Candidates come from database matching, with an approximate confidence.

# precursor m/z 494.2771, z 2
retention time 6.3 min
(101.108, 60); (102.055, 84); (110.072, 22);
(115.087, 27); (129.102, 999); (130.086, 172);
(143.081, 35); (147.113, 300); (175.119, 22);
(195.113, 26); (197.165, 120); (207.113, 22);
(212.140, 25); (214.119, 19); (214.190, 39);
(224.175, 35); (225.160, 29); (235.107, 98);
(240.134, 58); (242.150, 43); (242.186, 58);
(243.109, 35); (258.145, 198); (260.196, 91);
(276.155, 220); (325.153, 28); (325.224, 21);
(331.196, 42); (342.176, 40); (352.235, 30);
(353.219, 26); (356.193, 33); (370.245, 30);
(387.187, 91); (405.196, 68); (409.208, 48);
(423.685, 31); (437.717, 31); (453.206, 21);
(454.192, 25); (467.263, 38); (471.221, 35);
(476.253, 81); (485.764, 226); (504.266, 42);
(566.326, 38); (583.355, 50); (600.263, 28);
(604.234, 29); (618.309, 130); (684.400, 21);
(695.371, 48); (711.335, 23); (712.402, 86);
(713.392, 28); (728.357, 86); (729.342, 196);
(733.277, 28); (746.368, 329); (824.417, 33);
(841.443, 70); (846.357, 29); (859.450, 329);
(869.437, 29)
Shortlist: {"KIQNVEEK": 0.99}
Modifications: none
Theoretical neutral mass: 986.5397 Da
Precursor mass error: -0.0 ppm
Matched intensity: 80%
From protein: 20 kDa chaperonin, chloroplastic (AXG93_1040s1240, A0A176VF36)
Organism: Marchantia polymorpha
Measured neutral mass: 986.540 Da
Stretches of unproven order: none
Peak assignments: [(129.10, "y1-18"), (859.45, "y7"), (746.37, "y6"), (147.11, "y1"), (485.76, "precursor-17(2+)"), (276.16, "y2"), (258.15, "y2-18"), (729.34, "y6-17"), (130.09, "y1-17"), (618.31, "y5"), (387.19, "y3-18"), (712.40, "b6"), (728.36, "y6-18"), (102.06, "immonium E"), (841.44, "b7"), (405.20, "y3"), (101.11, "a1"), (242.19, "b2"), (583.36, "b5"), (695.37, "b6-17"), (242.15, "IQ internal"), (504.27, "y4"), (342.18, "QNV internal"), (214.19, "a2"), (566.33, "b5-17"), (467.26, "b4-17"), (471.22, "QNVE internal"), (243.11, "QN internal"), (224.18, "b2-18"), (356.19, "IQN internal"), (824.42, "b7-17"), (370.25, "b3"), (352.24, "b3-18"), (225.16, "b2-17"), (353.22, "b3-17"), (684.40, "a6"), (214.12, "NV internal")]

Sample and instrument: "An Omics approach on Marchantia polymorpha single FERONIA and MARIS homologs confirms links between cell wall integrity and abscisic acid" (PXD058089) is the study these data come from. Biological source: Marchantia polymorpha. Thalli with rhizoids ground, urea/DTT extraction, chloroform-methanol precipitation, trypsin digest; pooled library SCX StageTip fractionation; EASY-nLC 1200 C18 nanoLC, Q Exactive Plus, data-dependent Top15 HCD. Digested with trypsin. Mass spectrometer: Q Exactive Plus. Fragmentation method: HCD.